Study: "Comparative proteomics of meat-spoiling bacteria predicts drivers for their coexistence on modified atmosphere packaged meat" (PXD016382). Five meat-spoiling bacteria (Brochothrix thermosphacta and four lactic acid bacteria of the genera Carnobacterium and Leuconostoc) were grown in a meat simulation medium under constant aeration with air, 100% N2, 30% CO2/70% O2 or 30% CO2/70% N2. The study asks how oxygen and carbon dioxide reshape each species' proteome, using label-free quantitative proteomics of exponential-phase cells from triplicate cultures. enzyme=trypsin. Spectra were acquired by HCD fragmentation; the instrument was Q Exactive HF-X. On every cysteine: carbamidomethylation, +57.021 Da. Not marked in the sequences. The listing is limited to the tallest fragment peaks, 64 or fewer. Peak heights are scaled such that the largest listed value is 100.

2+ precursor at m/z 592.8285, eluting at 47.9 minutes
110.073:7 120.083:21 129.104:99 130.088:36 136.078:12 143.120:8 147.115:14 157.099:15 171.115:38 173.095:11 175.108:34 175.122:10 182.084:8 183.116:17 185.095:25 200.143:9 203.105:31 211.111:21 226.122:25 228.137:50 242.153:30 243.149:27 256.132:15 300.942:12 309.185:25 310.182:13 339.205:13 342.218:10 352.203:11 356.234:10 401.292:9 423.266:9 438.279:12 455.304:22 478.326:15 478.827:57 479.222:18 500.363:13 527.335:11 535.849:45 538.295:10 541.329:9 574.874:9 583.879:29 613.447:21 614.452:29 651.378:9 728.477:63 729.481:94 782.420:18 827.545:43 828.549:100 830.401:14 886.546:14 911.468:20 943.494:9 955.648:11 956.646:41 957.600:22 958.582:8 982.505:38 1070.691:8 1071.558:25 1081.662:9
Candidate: IGALTIHPEAY - 0.80
Neutral mass: 1183.642 Da
Assigned peaks: 110.073 -> immonium H, 136.078 -> immonium Y, 143.120 -> a2, 171.115 -> b2, 182.084 -> y1, 242.153 -> b3, 438.279 -> b5-H2O, 479.222 -> y4, 830.401 -> y7, 943.494 -> y8, 1071.558 -> y10